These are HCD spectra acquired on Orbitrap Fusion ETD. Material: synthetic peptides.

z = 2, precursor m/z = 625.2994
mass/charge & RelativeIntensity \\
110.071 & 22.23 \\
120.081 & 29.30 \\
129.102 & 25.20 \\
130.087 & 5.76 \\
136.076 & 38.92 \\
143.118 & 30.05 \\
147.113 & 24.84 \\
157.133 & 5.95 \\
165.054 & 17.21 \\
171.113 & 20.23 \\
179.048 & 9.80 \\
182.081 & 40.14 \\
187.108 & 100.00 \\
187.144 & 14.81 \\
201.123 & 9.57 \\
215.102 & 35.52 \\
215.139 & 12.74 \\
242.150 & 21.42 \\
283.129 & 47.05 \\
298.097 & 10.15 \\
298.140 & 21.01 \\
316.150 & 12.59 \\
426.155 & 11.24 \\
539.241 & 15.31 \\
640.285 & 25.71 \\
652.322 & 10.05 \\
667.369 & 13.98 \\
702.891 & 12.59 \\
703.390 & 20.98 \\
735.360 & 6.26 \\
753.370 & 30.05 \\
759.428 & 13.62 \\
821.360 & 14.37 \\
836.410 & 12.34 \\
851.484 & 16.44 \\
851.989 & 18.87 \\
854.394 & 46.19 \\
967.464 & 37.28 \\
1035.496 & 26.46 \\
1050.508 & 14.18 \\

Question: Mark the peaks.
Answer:
- 182.081: y1 +Y
- 283.129: y2 +T
- 821.360: y6
- 1035.496: y8 +TL
- 215.102: b2 +DV
- 316.150: b3 +T
- 967.464: b8
- 298.140: b3-H2O
- 1050.508: b9-H2O
- 187.108: a2
- 187.144: int(TL-CO)
- 201.123: int(VT)
- 215.139: int(TL)
- 242.150: int(QL)
- 298.097: int(C(cam)H)
- 426.155: int(C(cam)HQ)
- 539.241: int(LC(cam)HQ)
- 110.071: immonium H
- 136.076: immonium Y

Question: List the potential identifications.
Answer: DVTLC(cam)HQLTY (very strong, 99%)

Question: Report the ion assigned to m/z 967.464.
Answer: m/z 967.464 corresponds to b8, i.e. the first 8 residues (DVTLCHQL), charge 1+.

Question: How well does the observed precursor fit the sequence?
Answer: The error is +2.7 ppm relative to the theoretical m/z of 625.2977.

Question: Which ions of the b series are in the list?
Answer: b2, b3 and b8.